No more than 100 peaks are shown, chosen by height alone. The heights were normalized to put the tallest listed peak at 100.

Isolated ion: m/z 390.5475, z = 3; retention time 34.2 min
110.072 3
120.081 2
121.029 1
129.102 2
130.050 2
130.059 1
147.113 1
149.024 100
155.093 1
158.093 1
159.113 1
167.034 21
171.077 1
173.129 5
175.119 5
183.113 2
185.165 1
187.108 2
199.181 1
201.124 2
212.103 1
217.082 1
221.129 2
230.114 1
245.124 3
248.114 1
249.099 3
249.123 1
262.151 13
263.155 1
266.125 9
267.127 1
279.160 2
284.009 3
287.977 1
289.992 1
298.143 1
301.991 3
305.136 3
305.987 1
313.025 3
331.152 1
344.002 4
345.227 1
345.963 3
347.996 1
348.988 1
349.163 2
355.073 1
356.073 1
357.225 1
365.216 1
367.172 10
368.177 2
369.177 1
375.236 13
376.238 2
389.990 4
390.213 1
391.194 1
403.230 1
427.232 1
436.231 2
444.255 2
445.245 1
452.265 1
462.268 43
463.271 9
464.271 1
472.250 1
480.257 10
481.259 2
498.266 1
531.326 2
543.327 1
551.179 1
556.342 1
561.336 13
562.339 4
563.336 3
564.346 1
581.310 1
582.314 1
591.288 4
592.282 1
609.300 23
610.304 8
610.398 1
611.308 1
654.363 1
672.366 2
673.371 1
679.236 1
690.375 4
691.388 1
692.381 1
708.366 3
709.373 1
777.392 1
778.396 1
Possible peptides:
  HQTLEVSLSR (very strong)
Mods: none | Molecular formula: C49H84N16O17 | Error: +0.5 ppm | Share of listed intensity explained: 54% | Backbone bonds with an ion: 8 of 9 | Neutral mass: 1168.621 Da | Order taken from the database: H1-Q2
Assigned peaks:
  462.268 y4
  609.300 b5
  561.336 y5
  262.151 y2
  375.236 y3
  367.172 b3
  480.257 b4
  266.125 b2
  463.271 y4+i
  610.304 b5+i
  173.129 internal-SL-CO
  175.119 y1
  690.375 y6
  591.288 b5-H2O
  562.339 y5+i
  110.072 immonium H
  708.366 b6
  249.099 b2-NH3
  245.124 y2-NH3
  376.238 y3+i
  183.113 internal-SL-H2O
  444.255 y4-H2O
  201.124 internal-SL
  481.259 b4+i
  368.177 b3+i
  349.163 b3-H2O
  187.108 internal-VS
  672.366 y6-H2O
  464.271 y4+2i
  611.308 b5+2i
  158.093 y1-NH3
  543.327 y5-H2O
  709.373 b6+i
  230.114 internal-QT
  248.114 b2-H2O
  267.127 b2+i
  263.155 y2+i
  357.225 y3-H2O
  452.265 a4
  445.245 y4-NH3
  777.392 b7-H2O
  159.113 internal-VS-CO
  673.371 y6-H2O+i
  778.396 b7-H2O+i
  212.103 internal-QT-H2O
  369.177 b3+2i
  498.266 b9(2+)

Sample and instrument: Material from Homo sapiens was analysed. Peptides were produced with trypsin as the protease. Fragmentation by HCD.